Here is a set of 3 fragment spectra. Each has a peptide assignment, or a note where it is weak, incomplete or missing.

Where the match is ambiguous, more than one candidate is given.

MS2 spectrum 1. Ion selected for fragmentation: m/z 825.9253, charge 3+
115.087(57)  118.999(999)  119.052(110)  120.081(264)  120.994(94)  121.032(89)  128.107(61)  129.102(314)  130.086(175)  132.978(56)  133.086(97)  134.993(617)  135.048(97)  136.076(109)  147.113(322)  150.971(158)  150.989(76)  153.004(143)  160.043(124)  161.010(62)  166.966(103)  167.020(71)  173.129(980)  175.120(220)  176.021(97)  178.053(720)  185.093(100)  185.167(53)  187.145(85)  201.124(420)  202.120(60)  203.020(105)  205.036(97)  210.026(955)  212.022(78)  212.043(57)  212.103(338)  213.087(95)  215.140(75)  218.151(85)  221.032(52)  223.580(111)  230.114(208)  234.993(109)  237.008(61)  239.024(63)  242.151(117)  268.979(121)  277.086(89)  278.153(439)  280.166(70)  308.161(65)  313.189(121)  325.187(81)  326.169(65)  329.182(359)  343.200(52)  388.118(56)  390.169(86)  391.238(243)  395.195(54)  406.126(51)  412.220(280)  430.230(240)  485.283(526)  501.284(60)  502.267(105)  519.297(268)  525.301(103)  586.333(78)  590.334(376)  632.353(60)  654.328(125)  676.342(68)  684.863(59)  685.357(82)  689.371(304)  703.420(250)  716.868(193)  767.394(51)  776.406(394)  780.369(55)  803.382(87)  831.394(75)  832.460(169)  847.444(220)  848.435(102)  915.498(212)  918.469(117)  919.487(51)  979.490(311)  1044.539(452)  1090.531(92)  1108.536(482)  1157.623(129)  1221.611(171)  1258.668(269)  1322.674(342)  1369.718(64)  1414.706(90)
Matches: none found
Observed mass: 2474.754 Da

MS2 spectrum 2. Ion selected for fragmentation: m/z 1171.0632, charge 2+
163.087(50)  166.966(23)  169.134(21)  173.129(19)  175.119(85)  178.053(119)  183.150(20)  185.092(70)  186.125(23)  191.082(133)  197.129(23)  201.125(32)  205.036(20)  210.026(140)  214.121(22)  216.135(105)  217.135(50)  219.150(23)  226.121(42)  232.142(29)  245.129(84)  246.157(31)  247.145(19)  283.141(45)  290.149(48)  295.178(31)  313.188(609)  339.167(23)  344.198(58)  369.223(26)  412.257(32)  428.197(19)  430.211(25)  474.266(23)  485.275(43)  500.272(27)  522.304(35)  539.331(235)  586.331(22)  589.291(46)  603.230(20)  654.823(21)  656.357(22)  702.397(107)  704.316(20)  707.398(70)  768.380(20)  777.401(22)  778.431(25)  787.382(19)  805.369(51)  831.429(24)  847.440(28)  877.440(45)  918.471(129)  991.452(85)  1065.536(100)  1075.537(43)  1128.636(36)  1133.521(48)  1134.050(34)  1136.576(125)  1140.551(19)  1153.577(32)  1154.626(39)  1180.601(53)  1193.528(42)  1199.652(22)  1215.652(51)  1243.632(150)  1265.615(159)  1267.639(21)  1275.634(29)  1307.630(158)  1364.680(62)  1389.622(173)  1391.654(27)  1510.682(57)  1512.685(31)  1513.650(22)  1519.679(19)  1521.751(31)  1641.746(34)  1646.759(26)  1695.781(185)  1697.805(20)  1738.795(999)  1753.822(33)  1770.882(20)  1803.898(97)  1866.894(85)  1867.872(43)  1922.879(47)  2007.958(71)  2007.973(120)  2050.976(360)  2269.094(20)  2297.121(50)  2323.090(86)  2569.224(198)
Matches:
#1 M(ox)SPLLDRHANGGGGGSGAGGSRTGR - possible, 60%
Observed mass: 2340.112 Da
Peak annotations:
m/z 175.119: y1 +R
m/z 232.142: y2 +G
m/z 1133.521: y14
m/z 1512.685: y18
m/z 1265.615: b12

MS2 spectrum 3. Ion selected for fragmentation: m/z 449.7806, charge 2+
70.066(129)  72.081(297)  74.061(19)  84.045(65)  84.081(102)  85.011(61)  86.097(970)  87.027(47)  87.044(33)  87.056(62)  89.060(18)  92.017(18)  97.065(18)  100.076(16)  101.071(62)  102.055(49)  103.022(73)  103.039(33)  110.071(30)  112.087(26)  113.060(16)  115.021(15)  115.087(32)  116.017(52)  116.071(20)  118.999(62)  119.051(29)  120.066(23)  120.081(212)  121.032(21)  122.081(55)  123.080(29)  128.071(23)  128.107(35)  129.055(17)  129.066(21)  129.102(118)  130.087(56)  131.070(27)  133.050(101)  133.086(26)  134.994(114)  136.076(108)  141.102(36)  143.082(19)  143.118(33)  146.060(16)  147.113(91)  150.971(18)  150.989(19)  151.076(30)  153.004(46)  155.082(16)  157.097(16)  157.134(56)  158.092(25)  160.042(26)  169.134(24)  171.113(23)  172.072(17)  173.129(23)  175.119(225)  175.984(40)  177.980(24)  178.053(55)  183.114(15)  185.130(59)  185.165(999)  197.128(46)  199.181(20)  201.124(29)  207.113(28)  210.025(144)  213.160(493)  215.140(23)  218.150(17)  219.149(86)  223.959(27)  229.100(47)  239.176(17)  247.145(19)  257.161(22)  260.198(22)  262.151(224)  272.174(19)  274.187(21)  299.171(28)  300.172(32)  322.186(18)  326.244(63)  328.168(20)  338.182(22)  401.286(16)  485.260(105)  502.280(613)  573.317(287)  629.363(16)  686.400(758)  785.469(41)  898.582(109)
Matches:
#1 LVLAPMVR - probable, 90%
Error: -0.4 ppm | Observed mass: 897.547 Da
Peak annotations:
m/z 175.119: y1 +R
m/z 274.187: y2 +V
m/z 502.280: y4 +PM
m/z 573.317: y5 +A
m/z 686.400: y6 +L
m/z 785.469: y7 +V
m/z 213.160: b2 +LV
m/z 326.244: b3 +L
m/z 158.092: y1-17
m/z 257.161: y2-17
m/z 185.165: a2
m/z 157.134: LA-28 internal
m/z 185.130: LA internal
m/z 229.100: PM internal
m/z 328.168: PMV internal
m/z 70.066: immonium P
m/z 72.081: immonium V
m/z 86.097: immonium L/I
m/z 112.087: immonium R-17

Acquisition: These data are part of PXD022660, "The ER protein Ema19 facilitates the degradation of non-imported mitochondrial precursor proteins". Species in the dataset: Chlamydomonas reinhardtii and Saccharomyces cerevisiae. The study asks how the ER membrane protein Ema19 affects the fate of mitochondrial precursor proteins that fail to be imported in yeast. The peptides result from digestion with trypsin. The instrument in this experiment was Q Exactive HF. These are deconvoluted peaks, so an ion of higher charge, the precursor included, can appear at its 1+ m/z.